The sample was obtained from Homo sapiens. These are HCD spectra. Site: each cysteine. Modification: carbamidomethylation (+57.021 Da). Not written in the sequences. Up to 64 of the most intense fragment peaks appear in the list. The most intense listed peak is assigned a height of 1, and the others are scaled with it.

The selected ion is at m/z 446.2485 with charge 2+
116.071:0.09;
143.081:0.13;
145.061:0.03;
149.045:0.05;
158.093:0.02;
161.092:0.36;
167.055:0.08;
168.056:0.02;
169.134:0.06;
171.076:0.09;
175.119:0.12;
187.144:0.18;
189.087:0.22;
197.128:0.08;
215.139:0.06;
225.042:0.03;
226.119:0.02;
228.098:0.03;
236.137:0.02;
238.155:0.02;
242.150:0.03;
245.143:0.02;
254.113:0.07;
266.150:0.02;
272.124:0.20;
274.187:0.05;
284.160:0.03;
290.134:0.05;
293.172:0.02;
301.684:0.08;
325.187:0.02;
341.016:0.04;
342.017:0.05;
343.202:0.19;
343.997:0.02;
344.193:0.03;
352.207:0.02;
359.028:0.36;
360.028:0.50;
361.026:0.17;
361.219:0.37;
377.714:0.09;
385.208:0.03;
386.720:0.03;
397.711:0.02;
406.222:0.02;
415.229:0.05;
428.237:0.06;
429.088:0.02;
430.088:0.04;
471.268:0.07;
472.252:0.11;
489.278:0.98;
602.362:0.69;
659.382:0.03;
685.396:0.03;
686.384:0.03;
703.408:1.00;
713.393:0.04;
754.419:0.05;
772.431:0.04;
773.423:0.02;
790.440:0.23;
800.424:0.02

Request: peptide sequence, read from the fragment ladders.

The precursor m/z of 446.2485 at charge 2+ translates to a neutral mass of 890.482 Da.

y ions: C-terminus first, starting mass water plus a proton (19.018):
y1 175.119: +156.101 = R
y2 274.187: +99.068 = V
y3 361.219: +87.032 = S
y4 489.278: +128.059 = Q
y5 602.362: +113.084 = L/I
y6 703.408: +101.046 = T
y7 790.440: +87.032 = S
Between the last y ion and the whole peptide (MH+): 101.05 = T

b-ion ladder, read starting at the N-terminus, from a single proton (1.007):
b2 189.087: +188.080 = perhaps G + M, or S + T (order unknown)
b3 290.134: +101.047 = T

Match: TSTLQSVR, calculated mass 890.482 Da. The mass differences alone cannot distinguish L from I.

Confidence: near certain, 99%
Peak assignments: y6 703.408, y4 489.278, y5 602.362, y3 361.219, a2 161.092, y7 790.440, b2 189.087, b3-H2O 272.124, TL-CO internal 187.144, y1 175.119, y4-NH3 472.252, b2-H2O 171.076, y5 2+ 301.684, TL-H2O internal 197.128, y4-H2O 471.268, TL internal 215.139, y2 274.187, b3 290.134, y7-H2O 772.431, y6-NH3 686.384, y6-H2O 685.396, b4-H2O 385.208, y3-NH3 344.193, LQ internal 242.150, y7-H2O 2+ 386.720, y4 2+ 245.143, y6 2+ 352.207, y5-NH3 2+ 293.172, y1-NH3 158.093, y4-H2O 2+ 236.137